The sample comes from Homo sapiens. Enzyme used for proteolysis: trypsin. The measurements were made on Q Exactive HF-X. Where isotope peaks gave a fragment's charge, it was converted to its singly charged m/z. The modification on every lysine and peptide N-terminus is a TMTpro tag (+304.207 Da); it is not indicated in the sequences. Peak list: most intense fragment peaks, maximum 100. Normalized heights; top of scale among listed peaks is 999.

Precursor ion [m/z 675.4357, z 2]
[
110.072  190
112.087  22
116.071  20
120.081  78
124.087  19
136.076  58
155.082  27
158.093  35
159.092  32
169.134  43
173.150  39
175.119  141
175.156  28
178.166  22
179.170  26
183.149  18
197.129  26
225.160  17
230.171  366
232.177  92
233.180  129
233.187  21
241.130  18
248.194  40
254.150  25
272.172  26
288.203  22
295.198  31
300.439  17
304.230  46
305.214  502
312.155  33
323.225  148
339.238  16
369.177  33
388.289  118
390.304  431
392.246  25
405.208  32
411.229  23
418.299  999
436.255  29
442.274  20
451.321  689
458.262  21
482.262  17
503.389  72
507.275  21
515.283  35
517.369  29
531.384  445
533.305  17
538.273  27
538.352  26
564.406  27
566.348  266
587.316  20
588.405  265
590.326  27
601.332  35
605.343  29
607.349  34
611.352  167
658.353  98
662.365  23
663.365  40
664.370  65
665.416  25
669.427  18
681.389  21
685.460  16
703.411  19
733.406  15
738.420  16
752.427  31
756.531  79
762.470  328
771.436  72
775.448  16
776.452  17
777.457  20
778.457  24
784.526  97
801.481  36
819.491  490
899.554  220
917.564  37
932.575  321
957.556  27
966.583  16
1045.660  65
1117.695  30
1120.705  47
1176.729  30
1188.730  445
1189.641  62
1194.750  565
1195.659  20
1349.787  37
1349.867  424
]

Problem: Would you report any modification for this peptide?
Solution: Negative.

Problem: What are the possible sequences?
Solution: LLGPVDK, 0.95

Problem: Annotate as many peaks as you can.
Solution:
internal GP 155.082
internal PV-CO 169.134
internal PV 197.129
internal GPV 254.150
cleaved tag 305.214
internal PVD 312.155
internal GPVD 369.177
a1 390.304
b1 418.299
y1 451.321
a2 503.389
b2 531.384
y2 566.348
b3 588.405
y3 665.416
b4 685.460
a5 756.531
y4 762.470
b5 784.526
y5-H2O 801.481
y5 819.491
b6 899.554
y6 932.575
prec 1349.867

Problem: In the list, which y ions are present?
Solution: y1, y2, y3, y4, y5 and y6.

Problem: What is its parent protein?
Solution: V-type immunoglobulin domain-containing suppressor of T-cell activation (VSIR, Q9H7M9), residues 56 to 62.

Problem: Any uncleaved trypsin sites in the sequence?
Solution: The peptide contains none.